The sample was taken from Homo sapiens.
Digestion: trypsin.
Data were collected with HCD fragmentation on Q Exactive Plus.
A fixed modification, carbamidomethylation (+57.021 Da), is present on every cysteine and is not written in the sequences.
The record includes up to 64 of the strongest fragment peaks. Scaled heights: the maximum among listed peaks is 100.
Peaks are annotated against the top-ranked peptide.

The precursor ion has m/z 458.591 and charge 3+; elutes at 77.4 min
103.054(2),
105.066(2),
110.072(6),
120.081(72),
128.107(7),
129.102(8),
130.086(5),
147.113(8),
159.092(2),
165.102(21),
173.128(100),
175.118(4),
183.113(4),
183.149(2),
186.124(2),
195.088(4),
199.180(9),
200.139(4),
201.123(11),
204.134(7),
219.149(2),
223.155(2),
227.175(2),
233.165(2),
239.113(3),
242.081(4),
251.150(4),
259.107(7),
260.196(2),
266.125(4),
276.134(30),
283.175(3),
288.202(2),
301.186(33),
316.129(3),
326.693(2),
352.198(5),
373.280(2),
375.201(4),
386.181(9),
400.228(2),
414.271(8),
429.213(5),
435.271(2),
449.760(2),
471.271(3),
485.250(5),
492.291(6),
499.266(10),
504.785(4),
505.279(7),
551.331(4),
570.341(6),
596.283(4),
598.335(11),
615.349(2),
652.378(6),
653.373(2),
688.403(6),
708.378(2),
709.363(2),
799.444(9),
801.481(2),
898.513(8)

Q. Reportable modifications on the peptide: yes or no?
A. No, there is none to report.

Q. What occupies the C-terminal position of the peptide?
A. Lysine [K].

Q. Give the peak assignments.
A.
147.113 → y1
204.134 → y2
301.186 → y3
414.271 → y4
551.331 → y5
652.378 → y6
326.693 → y6^2
799.444 → y7
400.228 → y7^2
898.513 → y8
449.760 → y8^2
201.123 → b2
129.102 → y1-H2O
130.086 → y1-NH3
186.124 → y2-H2O
283.175 → y3-H2O
504.785 → y9-H2O^2
505.279 → y9-NH3^2
183.113 → b2-H2O
173.128 → a2
223.155 → internal HL-CO
239.113 → internal TH
251.150 → internal HL
276.134 → internal FQ
352.198 → internal THL
375.201 → internal FQV
386.181 → internal FTH
485.250 → internal VFTH
499.266 → internal FTHL
110.072 → imm(H)
120.081 → imm(F)

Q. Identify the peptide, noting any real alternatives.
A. {"SIFQVFTHLPGK": 0.99}

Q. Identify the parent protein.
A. Exocyst complex component 6 (EXOC6, Q8TAG9), residues 642 to 653.

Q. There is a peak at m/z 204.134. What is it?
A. The ion at m/z 204.134 is y2, corresponding to the last 2 residues (GK), charge 1+.

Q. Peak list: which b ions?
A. b2.